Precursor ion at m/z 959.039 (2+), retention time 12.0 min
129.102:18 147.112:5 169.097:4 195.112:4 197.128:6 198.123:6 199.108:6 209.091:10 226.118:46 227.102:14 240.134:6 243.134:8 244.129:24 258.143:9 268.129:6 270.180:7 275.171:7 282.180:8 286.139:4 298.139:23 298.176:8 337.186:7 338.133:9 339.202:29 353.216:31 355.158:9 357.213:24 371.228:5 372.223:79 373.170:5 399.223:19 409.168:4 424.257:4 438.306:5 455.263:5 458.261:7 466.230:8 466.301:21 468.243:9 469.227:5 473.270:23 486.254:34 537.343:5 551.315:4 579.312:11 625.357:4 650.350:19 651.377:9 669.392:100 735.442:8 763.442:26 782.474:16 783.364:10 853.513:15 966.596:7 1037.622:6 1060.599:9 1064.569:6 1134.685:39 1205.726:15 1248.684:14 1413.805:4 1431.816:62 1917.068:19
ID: DKLEPEAPALALPVTPQK
Confidence: 99%
Theoretical neutral mass: 1916.0619 Da
Intensity explained: 80%
Backbone bonds with an ion: 13 of 17
Measured neutral mass: 1916.063 Da
Order taken from the database: D1-K2, P5-E6, P8-A9, P13-V14
Fragment matches:
  129.102 y1-18
  147.112 y1
  169.097 internal AP
  197.128 internal PV
  199.108 internal TP
  226.118 b2-18
  227.102 b2-17
  240.134 internal APA
  243.134 internal LE
  244.129 b2
  258.143 y2-17
  275.171 y2
  282.180 internal PAL
  298.139 internal PEA
  298.176 internal PVT
  339.202 b3-18
  353.216 internal APAL
  357.213 b3
  371.228 internal KLE
  372.223 y3
  455.263 y4-18
  458.261 a4
  466.230 internal PEAPA
  466.301 internal PALAL
  468.243 b4-18
  469.227 b4-17
  473.270 y4
  486.254 b4
  579.312 internal PEAPAL
  651.377 y6-18
  669.392 y6
  782.474 y7
  853.513 y8
  966.596 y9
  1064.569 b10
  1134.685 y11
  1205.726 y12
  1248.684 b12
  1413.805 y14-18
  1431.816 y14
  1917.068 prec

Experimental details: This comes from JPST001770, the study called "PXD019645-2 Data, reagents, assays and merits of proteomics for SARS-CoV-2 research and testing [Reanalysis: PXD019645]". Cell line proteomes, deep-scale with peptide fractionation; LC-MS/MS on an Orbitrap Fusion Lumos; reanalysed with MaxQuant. Digested with trypsin. Instrument: Orbitrap Fusion Lumos.